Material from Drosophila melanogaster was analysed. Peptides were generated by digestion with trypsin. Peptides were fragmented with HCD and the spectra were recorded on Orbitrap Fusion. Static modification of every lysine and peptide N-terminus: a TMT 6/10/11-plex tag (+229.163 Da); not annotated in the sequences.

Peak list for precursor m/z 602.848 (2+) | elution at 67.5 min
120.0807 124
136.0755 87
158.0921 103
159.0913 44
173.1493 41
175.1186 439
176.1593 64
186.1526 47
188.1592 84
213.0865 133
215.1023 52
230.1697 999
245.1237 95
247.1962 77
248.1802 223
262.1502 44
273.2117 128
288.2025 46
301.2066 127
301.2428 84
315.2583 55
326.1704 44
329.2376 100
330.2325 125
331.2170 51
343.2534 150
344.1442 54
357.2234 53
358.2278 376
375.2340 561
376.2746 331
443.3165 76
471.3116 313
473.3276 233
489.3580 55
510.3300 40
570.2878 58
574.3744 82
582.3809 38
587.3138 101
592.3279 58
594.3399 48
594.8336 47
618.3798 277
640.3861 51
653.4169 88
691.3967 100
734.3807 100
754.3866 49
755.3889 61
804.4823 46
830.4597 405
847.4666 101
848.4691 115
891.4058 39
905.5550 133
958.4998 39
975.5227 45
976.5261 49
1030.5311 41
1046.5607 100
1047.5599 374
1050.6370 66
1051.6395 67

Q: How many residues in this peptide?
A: Number of residues: 8.

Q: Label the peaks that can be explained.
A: 175.12 y1 +R; 262.15 y2 +S; 375.23 y3 +I; 587.31 y5 +PD; 734.38 y6 +F; 847.47 y7 +I; 358.23 b1 +Q; 471.31 b2 +I; 618.38 b3 +F; 830.46 b5 +PD; 158.09 y1-NH3; 245.12 y2-NH3; 357.22 y3-H2O; 570.29 y5-NH3; 330.23 a1; 443.32 a2; 213.09 internal PD; 326.17 internal PDI; 120.08 F immonium; 230.17 tag ion

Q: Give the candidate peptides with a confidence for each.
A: QIFPDISR [98%]

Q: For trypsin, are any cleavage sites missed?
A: It has none.

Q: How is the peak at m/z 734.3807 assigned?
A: Assignment for m/z 734.3807: y6, i.e. the last 6 residues (FPDISR), charge 1+.